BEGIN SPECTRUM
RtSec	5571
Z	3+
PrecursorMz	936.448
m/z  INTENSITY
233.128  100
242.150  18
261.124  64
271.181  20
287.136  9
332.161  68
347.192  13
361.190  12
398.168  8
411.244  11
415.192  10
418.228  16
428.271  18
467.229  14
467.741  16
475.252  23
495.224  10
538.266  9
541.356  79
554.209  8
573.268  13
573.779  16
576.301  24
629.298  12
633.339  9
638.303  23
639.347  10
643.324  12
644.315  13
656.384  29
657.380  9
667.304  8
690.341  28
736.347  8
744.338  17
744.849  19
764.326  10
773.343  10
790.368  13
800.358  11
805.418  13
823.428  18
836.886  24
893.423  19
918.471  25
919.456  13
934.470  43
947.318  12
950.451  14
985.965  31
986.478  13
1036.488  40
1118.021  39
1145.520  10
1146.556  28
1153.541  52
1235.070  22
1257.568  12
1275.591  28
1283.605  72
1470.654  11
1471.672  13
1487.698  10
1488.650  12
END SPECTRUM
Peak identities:
y3: 428.271
y4: 541.356
y4^2: 271.181
y5: 656.384
y7: 934.470
y7^2: 467.741
y9: 1146.556
y9^2: 573.779
y10: 1275.591
y10^2: 638.303
y12: 1487.698
y12^2: 744.338
y14^2: 836.886
y15^2: 893.423
y16^2: 950.451
y17^2: 985.965
y18^2: 1036.488
y19^2: 1118.021
y20^2: 1153.541
y21^2: 1235.070
y22^2: 1283.605
b3: 242.150
y3-NH3: 411.244
y10-H2O^2: 629.298
y12-NH3: 1470.654
int(PY-CO): 233.128
int(PY): 261.124
int(TAN): 287.136
int(PYA): 332.161
int(YAY): 398.168
int(PYAY): 495.224
int(PDEPD): 554.209
Likeliest peptide: GAIPYAYTANLGQPDEPDYDDIPRR [confident, 99%]
PTMs: none
Matched intensity: 69%
Bonds covered: 16 of 24
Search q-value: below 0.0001
Organism: Cupriavidus metallidurans

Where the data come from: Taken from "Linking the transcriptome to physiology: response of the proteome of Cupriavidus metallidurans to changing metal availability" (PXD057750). Taxon: Cupriavidus metallidurans CH34. Conditions of this sample: medium: Tris-buffered mineral salt medium with sodium gluconate. The peptides come from proteins digested with trypsin. Instrument = Orbitrap Exploris 480; fragmentation = HCD.